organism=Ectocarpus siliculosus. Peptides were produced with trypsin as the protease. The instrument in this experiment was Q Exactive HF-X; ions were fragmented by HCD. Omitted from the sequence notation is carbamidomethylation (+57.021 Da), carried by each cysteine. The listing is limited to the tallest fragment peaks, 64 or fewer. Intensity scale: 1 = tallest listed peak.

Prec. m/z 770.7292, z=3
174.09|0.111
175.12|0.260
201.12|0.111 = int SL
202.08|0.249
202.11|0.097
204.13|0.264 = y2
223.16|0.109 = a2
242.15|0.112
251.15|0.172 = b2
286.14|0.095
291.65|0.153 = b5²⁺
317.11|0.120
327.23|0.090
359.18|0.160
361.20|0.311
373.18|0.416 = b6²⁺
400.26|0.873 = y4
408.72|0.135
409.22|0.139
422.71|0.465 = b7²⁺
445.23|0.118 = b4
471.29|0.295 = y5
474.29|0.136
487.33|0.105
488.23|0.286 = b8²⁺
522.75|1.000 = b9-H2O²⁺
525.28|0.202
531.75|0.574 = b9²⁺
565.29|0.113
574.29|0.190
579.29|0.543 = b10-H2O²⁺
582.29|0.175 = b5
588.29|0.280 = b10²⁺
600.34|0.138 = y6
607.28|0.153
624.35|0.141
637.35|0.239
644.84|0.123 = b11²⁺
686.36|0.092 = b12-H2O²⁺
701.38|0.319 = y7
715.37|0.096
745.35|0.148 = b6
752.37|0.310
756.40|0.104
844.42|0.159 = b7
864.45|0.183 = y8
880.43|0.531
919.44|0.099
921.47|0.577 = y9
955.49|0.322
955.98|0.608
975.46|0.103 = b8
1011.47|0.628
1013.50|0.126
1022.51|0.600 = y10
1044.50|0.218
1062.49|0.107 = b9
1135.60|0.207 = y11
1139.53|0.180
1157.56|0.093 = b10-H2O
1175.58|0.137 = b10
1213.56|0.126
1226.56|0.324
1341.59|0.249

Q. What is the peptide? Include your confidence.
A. HLGHHYVMSLLTGYTEAPVGK (prob. 0.99)

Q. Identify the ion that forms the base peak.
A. Assignment for m/z 522.75: b9-H2O²⁺, i.e. the first 9 residues (HLGHHYVMS), charge 2+ after loss of water.

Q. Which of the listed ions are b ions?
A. b2, b4, b5, b6, b7, b8, b9, b10 and b11.

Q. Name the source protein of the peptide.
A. Ubiquinol cytochrome c reductase cytochrome c1 prec (ISS) (QCR, D7FVX8), residues 162 to 182.

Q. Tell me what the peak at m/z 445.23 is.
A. m/z 445.23 is identified as b4, representing the first 4 residues (HLGH), charge 1+.